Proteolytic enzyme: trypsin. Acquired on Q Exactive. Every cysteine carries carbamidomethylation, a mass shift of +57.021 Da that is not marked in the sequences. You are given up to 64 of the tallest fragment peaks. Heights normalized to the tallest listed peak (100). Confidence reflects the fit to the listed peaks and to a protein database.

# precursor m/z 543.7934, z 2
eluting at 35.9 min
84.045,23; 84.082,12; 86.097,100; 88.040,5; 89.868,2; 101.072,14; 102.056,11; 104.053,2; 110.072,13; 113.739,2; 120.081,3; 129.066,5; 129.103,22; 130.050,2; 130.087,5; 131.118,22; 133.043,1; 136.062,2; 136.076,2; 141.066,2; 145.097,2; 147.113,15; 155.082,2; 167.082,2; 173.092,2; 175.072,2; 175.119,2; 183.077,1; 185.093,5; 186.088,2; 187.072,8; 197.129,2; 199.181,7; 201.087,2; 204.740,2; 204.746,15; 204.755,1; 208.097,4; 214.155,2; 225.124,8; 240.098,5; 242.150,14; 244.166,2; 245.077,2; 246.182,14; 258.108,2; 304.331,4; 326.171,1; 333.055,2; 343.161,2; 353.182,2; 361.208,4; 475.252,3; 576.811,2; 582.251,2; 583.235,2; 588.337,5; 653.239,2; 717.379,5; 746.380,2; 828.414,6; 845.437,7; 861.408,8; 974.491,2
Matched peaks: L/I immonium 86.097, E-H2O immonium 84.045, y1-H2O 129.103, y1 147.113, b2 242.150, Q immonium 101.072, y2 246.182, K-NH3 immonium 84.082, E immonium 102.056, b2-NH3 225.124, y7 845.437, y7-NH3 828.414, D immonium 88.040, y5 588.337, y1-NH3 130.087, internal QE-H2O 240.098, y6 717.379, y3 361.208, y4 475.252, internal QE 258.108, internal LND 343.161, a2 214.155, b3-NH3 353.182
Possible peptides:
1. LQQELNDVK (firm)
Modified residues: none
Precursor error: +0.5 ppm
Bond coverage: 7 of 8